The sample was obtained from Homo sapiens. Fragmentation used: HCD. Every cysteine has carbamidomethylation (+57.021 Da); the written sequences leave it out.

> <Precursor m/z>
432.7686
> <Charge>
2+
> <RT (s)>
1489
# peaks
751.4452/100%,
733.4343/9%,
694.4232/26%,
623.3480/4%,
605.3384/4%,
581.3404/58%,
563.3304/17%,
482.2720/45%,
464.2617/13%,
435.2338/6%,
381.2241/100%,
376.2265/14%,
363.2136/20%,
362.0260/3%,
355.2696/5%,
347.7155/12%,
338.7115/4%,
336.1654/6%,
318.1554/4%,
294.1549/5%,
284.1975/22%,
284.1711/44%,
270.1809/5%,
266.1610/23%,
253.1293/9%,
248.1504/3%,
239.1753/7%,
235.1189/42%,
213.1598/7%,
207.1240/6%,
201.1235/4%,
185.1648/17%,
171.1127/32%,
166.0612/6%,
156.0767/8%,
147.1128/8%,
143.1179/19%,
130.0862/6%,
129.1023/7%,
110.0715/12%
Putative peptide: LGLVTPHK
Conf.: high
Monoisotopic mass: 863.5229 Da
Precursor mass error: -0.3 ppm
Matched intensity: 93%
Source protein: CD83 antigen (CD83, Q01151)
Organism: Homo sapiens
Measured neutral mass: 863.523 Da
Residues the ladder does not order: none
Assigned peaks: {"immonium H": 110.0715, "y1-H2O": 129.1023, "y1-NH3": 130.0862, "a2": 143.1179, "y1": 147.1128, "b2": 171.1127, "int LV-CO": 185.1648, "int VT": 201.1235, "int PH-CO": 207.1240, "int LV": 213.1598, "int PH": 235.1189, "y2-H2O": 266.1610, "int GLV": 270.1809, "y2": 284.1711, "b3": 284.1975, "int TPH-H2O": 318.1554, "int TPH": 336.1654, "y6-H2O^2+": 338.7115, "y6^2+": 347.7155, "y3-H2O": 363.2136, "y7^2+": 376.2265, "y3": 381.2241, "int VTPH": 435.2338, "y4-H2O": 464.2617, "y4": 482.2720, "y5-H2O": 563.3304, "y5": 581.3404, "y6": 694.4232, "y7-H2O": 733.4343, "y7": 751.4452}